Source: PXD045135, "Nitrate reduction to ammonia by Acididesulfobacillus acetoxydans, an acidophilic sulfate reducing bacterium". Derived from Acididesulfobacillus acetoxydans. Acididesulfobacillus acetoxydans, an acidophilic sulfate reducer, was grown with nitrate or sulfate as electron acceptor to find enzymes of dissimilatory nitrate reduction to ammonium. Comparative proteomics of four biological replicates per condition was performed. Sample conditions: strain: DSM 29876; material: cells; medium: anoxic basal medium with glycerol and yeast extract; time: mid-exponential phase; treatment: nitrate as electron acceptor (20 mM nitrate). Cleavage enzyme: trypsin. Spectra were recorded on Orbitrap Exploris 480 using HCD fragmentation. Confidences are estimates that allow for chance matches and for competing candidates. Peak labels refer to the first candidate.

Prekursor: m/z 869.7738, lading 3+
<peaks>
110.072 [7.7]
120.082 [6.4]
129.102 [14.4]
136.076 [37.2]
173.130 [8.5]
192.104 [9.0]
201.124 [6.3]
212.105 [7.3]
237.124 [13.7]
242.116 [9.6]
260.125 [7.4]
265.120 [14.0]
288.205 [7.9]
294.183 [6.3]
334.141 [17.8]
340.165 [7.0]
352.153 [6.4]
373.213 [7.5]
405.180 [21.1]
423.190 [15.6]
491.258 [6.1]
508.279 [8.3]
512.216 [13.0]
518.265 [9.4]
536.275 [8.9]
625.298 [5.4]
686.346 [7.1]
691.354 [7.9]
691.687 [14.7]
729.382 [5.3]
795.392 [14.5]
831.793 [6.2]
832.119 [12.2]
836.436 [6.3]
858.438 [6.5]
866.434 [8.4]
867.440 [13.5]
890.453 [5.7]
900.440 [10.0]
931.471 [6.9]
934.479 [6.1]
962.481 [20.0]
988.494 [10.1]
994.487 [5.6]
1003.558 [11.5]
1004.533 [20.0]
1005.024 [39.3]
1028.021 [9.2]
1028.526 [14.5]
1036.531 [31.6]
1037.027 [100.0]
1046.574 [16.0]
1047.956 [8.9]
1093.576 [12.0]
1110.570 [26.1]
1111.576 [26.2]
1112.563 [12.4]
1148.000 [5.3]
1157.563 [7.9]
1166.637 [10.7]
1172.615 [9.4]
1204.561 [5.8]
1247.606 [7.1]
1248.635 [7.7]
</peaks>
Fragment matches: 110.072 -> imm(H), 120.082 -> imm(F), 129.102 -> y1-H2O, 136.076 -> imm(Y), 237.124 -> a2, 242.116 -> internal-TSA-H2O, 260.125 -> internal-TSA, 265.120 -> b2, 294.183 -> y2, 334.141 -> b3-H2O, 340.165 -> internal-PNQ, 352.153 -> b3, 373.213 -> internal-TSAL, 405.180 -> b4-H2O, 423.190 -> b4, 508.279 -> a5, 512.216 -> internal-PNQGD, 518.265 -> b5-H2O, 536.275 -> b5, 625.298 -> internal-PNQGDL, 836.436 -> y8-CH4SO, 858.438 -> y16-NH3^2+, 900.440 -> y8, 1028.021 -> y19-NH3^2+, 1028.526 -> y19-NH3^2+ isotope, 1036.531 -> y19^2+, 1046.574 -> y10-CH4SO, 1110.570 -> y10, 1111.576 -> y10 isotope, 1157.563 -> b22^2+, 1247.606 -> b12
Top candidate: YTSALPNQGDLSLHPIGTGPFM[Oxidation]FK (0.90)
Mods: oxidation on M22 | Elemental formula: C119H179N29O35S | Calculated monoisotopic mass: 2606.2839 Da | Matched intensity: 48% | Bond coverage: 8 of 23 | Protein match: Heme-binding protein A (DEACI_2838, A0A8S0Y3K4) | Position in protein: 209-232